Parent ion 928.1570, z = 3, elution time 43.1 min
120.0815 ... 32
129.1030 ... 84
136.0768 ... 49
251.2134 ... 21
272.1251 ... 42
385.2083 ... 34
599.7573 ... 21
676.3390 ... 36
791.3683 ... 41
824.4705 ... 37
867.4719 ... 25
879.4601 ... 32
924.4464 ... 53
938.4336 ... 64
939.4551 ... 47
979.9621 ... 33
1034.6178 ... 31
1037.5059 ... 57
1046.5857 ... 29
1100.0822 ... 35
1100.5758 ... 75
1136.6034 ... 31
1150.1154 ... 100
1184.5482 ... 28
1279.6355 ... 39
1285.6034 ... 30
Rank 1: KNPAGALATPIYQTATFVFDSAEQGGK
Posterior probability: 90%
Other contenders: -
Formula: C125H192N32O40 | Precursor mass error: +18.6 ppm | Protein's organism: Acididesulfobacillus acetoxydans | Precursor neutral mass: 2781.449 Da | Residues whose order the peaks leave open: K1-T9, P10-I11, Y12-A15, S21-K27
Explained peaks:
- immonium F, 120.0815
- y1-H2O, 129.1030
- immonium Y, 136.0768
- y7, 676.3390
- y8, 791.3683
- b9, 824.4705
- y9, 938.4336
- y18²⁺, 979.9621
- b11, 1034.6178
- y10, 1037.5059
- y11, 1184.5482
- y12, 1285.6034

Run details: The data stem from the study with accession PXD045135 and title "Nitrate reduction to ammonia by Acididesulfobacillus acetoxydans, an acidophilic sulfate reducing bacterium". Source species: Acididesulfobacillus acetoxydans. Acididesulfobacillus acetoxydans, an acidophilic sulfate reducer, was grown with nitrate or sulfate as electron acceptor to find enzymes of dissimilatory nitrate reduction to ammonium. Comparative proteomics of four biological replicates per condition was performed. Experimental condition: strain: DSM 29876; material: cells; medium: anoxic basal medium with glycerol and yeast extract; time: mid-exponential phase; treatment: nitrate as electron acceptor (20 mM nitrate). Proteins were subjected to digestion with trypsin. Fragmentation: HCD; instrument: Orbitrap Exploris 480.